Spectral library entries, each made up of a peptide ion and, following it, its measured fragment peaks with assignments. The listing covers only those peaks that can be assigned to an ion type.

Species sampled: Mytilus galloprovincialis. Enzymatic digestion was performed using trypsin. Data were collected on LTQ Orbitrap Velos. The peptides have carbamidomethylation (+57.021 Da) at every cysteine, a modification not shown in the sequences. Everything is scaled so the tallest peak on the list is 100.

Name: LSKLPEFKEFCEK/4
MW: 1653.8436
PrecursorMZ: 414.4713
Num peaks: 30
120.0820 14 immonium F
129.1030 59 y1-18
130.0870 6 y1-17
133.0440 4 immonium C(cam)
147.1130 8 y1
173.1290 5 a2
198.1250 8 int SK-18
199.1090 29 int PE-28
216.1350 36 int SK
227.1040 24 int PE
258.1460 12 y2-18
270.1820 10 b5^2
311.2090 14 b3-18
329.2190 20 b3
405.1880 8 y9^3
420.7020 6 y6^2
436.1880 10 y3
442.3050 5 b4
485.5850 10 y11^3
494.2360 25 y7^2
514.5960 100 y12^3
549.7520 8 y8-18^2
558.7580 4 y8^2
583.2550 11 y4
607.2840 80 y9^2
663.8260 57 y10^2
694.2890 4 y5-18
712.3010 20 y5
840.3950 6 y6
987.4620 5 y7
Assignment confidence: near certain, 99%

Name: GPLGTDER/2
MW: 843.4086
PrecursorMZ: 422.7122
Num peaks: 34
127.0870 50 a2
141.0660 8 int GT-18
143.1180 3 int LG-28
155.0820 72 b2
158.0920 21 y1-17
159.0760 5 int GT
171.1130 8 int LG
175.1190 67 y1
183.1490 12 int PL-28
189.0870 4 int TD-28
199.0710 6 int TD-18
211.1440 3 int PL
217.0820 18 int TD
240.1710 7 a3
245.0770 9 int DE
250.1550 4 b3-18
256.0930 10 int GTD-18
268.1660 8 b3
274.1030 3 int GTD
286.1510 4 y2-18
287.1340 11 y2-17
304.1610 88 y2
325.1880 3 b4
394.2010 17 y7^2
402.1620 3 y3-17
413.7080 4 precursor-18^2
414.2010 4 precursor-17^2
419.1880 5 y3
520.2360 12 y4
559.2470 8 y5-18
560.2310 3 y5-17
577.2570 100 y5
672.3310 5 y6-18
690.3410 64 y6
Assignment confidence: near certain, 99%

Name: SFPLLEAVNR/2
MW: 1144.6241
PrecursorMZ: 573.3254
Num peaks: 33
120.0820 11 immonium F
143.1190 5 int AV-28
158.0930 8 y1-17
171.1140 5 int AV
173.0930 6 int EA-28
175.1200 32 y1
183.1500 100 int PL-28
199.1820 16 int LL-28
201.0880 10 int EA
207.1140 93 a2
211.1450 57 int PL
214.1190 5 int VN
215.1400 15 int LE-28
227.1770 12 int LL
235.1090 9 b2
243.1360 29 int LE
272.1370 23 y2-17
289.1640 8 y2
314.1730 18 int LEA
324.2300 9 int PLL
332.1620 4 b3
356.2200 5 int LLE
371.2070 3 y3-17
388.2330 7 y3
442.2440 3 y4-17
453.2730 6 int PLLE
456.2720 12 y8^2
459.2700 32 y4
570.3020 4 y5-18
588.3130 38 y5
701.3990 67 y6
814.4820 29 y7
911.5360 38 y8
Assignment confidence: near certain, 99%

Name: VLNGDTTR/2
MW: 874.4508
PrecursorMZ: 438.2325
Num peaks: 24
144.0760 4 int NG-28
158.0920 15 y1-17
172.0710 6 int NG
175.1190 28 y1
185.0920 6 int TT-18
185.1650 62 a2
199.0720 3 int DT-18
203.1020 3 int TT
213.1590 17 b2
217.0820 2 int DT
228.1340 4 int LN
259.1400 5 y2-17
276.1670 4 y2
287.0980 3 int NGD
377.2140 20 y3
388.6980 2 y7^2
429.2260 7 precursor-18^2
492.2400 3 y4
549.2610 20 y5
645.2950 2 y6-18
646.2780 14 y6-17
663.3040 100 y6
759.3610 5 y7-17
776.3890 18 y7
Assignment confidence: near certain, 99%

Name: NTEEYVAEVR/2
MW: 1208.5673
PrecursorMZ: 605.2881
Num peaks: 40
136.0750 26 immonium Y
158.0910 14 y1-17
171.1110 9 int VA
175.1180 57 y1
188.1010 65 a2
198.0860 35 b2-18
199.0700 28 b2-17
201.0850 17 int AE
203.1010 22 int TE-28
213.0850 24 int TE-18
216.0960 69 b2
231.0960 33 int TE
235.1420 20 int YV-28
241.0800 19 int EE-18
257.1590 22 y2-17
259.0900 28 int EE
263.1370 12 int YV
265.1160 22 int EY-28
274.1850 93 y2
293.1110 14 int EY
300.1530 12 int VAE
327.1270 22 b3-18
328.1090 11 b3-17
342.1270 7 int TEE-18
345.1370 10 b3
360.1370 8 int TEE
403.2260 20 y3
404.1410 7 int EEY-18
422.1500 7 int EEY
456.1690 7 b4-18
457.1530 7 b4-17
457.2360 8 y4-17
463.2140 7 int EYVA
474.2630 78 y4
573.3300 71 y5
736.3920 100 y6
847.4230 15 y7-18
865.4340 94 y7
976.4650 13 y8-18
994.4730 81 y8
Assignment confidence: near certain, 99%